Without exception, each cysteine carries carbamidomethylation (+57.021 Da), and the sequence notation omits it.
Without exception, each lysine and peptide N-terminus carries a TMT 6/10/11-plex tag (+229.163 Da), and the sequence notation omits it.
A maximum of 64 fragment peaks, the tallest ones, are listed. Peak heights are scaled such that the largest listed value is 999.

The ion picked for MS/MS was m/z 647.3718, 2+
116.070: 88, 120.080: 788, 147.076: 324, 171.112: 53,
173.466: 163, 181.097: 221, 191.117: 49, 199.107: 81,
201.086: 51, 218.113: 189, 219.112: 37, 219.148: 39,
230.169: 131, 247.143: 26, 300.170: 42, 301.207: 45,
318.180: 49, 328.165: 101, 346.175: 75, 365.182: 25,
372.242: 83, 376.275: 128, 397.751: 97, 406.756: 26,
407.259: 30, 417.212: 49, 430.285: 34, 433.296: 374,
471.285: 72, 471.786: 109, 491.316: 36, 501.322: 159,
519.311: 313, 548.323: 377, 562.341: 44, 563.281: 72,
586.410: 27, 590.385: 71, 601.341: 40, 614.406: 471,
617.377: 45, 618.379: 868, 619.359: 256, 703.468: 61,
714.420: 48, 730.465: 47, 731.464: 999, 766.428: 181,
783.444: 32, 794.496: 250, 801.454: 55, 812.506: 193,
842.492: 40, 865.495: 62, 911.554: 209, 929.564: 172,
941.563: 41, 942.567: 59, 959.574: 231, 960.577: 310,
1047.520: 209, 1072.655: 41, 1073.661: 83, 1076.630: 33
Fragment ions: 120.080 (immonium F), 147.076 (y_1), 171.112 (int(PT-CO)), 181.097 (int(PT-H2O)), 191.117 (int(AF-CO)), 199.107 (int(PT)), 201.086 (y_2-NH3), 218.113 (y_2), 219.112 (int(AF)), 219.148 (int(FV-CO)), 230.169 (whole tag), 247.143 (int(FV)), 301.207 (b_1), 318.180 (int(AFV)), 328.165 (int(PTF-H2O)), 346.175 (int(PTF)), 365.182 (y_3), 372.242 (b_2), 417.212 (int(PTFA)), 491.316 (a_3), 519.311 (b_3), 563.281 (y_5), 590.385 (a_4), 618.379 (b_4), 703.468 (a_5), 731.464 (b_5), 911.554 (b_7-H2O), 929.564 (b_7), 1076.630 (b_8)
Possible identities: {"AAFVLPTFAQ": 0.99}
Molecular formula: C60[13C]4H97N12[15N]O15 | Precursor error: -3.2 ppm | Intensity explained: 54% | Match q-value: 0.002 | From protein: Spermidine synthase-like protein (CTHT_0062570, G0SE62) | Protein positions: 282-291 | Protein's organism: Chaetomium thermophilum

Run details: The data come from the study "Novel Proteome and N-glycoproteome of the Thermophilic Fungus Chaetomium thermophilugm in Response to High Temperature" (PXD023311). The specimen is from Thermochaetoides thermophila. Conditions of this sample: strain: CGMCC 3.17990; material: mycelium; medium: CCM medium; time: 3 days growth; temperature: 30, 50 and 55 °C mixed in one TMT set; fraction: 7. The proteins underwent trypsin digestion. MS/MS on Q Exactive Plus, fragmentation by HCD.